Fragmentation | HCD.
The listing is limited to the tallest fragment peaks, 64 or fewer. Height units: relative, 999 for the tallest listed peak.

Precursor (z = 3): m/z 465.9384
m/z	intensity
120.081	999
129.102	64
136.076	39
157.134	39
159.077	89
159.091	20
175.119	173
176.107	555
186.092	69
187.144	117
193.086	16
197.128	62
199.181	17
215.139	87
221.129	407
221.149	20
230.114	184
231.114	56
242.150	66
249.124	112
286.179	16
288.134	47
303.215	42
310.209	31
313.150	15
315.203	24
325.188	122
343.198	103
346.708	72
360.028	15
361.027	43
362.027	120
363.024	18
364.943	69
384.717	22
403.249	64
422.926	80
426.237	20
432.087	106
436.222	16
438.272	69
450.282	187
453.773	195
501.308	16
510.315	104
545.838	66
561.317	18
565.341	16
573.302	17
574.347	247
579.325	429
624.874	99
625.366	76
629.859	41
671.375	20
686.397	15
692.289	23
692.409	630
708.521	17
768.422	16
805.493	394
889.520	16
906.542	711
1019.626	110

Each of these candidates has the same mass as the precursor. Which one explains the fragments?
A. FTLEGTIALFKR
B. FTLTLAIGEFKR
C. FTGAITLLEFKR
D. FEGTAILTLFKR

Candidate C: FTGAITLLEFKR. How many b and y ions match? 6 for A, 7 for B, 16 for C and 4 for D.

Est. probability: 0.99
Assigned peaks: y1+ (175.119) | y2+ (303.215) | y3+ (450.282) | y4+ (579.325) | y5+ (692.409) | y5++ (346.708) | y6+ (805.493) | y6++ (403.249) | y7+ (906.542) | y7++ (453.773) | y8+ (1019.626) | y8++ (510.315) | y9++ (545.838) | y10++ (574.347) | y11++ (624.874) | b2+ (249.124) | y4-H2O+ (561.317) | y7-NH3+ (889.520) | y8-H2O++ (501.308) | y10-H2O++ (565.341) | b2-H2O+ (231.114) | b3-H2O+ (288.134) | b6-H2O+ (573.302) | a2+ (221.129) | int. TG (159.077) | int. IT-CO (187.144) | int. IT-H2O (197.128) | int. IT (215.139) | int. TGA (230.114) | int. GAI (242.150) | int. AIT (286.179) | int. TGAI (343.198) | immonium F (120.081)